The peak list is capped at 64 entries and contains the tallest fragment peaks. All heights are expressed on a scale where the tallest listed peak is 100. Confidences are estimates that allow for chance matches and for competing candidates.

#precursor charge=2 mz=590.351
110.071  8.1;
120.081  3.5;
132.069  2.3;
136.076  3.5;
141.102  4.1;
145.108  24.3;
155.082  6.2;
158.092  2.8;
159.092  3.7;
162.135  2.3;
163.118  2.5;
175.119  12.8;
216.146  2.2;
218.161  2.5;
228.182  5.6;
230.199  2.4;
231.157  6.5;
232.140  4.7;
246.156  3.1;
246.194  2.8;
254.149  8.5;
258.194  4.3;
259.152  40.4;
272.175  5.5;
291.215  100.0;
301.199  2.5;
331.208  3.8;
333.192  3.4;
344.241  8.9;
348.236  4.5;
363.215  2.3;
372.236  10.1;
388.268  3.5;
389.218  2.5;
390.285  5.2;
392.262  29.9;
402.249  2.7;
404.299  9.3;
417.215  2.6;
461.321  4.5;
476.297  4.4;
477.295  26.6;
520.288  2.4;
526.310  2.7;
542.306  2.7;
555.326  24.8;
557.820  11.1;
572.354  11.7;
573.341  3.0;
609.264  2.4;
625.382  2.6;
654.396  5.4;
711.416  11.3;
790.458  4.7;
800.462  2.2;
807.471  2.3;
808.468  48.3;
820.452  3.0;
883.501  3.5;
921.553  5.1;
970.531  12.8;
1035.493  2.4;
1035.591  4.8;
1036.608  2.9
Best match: [iTRAQ4plex]-NLPGVYTK[iTRAQ4plex]
Assignment confidence: confident
Modifications: an iTRAQ 4-plex tag on the N-terminus and an iTRAQ 4-plex tag on K8; Matched intensity: 61%; Backbone bonds with an ion: 7 of 7; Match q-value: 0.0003; From protein: Serine protease 52 (Prss52, Q9D9M0); Position in protein: 267-274; Organism: Mus musculus; Neutral mass: 1178.687 Da; Residues the ladder does not order: none
Identified fragments: imm Y 136.076, intact tag 145.108, int. PG 155.082, a1+ 231.157, int. PGV 254.149, b1+ 259.152, y1+ 291.215, a2+ 344.241, b2+ 372.236, y2+ 392.262, int. PGVY 417.215, b4+ 526.310, y3+ 555.326, b5+ 625.382, y4+ 654.396, y5+ 711.416, y6-H2O+ 790.458, y6+ 808.468, y7+ 921.553

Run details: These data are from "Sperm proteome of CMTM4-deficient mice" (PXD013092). The sample was taken from Mus musculus. Sample details: material: sperm; itraq mix: Cmtm4 knockout and wild type. Digested with trypsin. The instrument used was Q Exactive.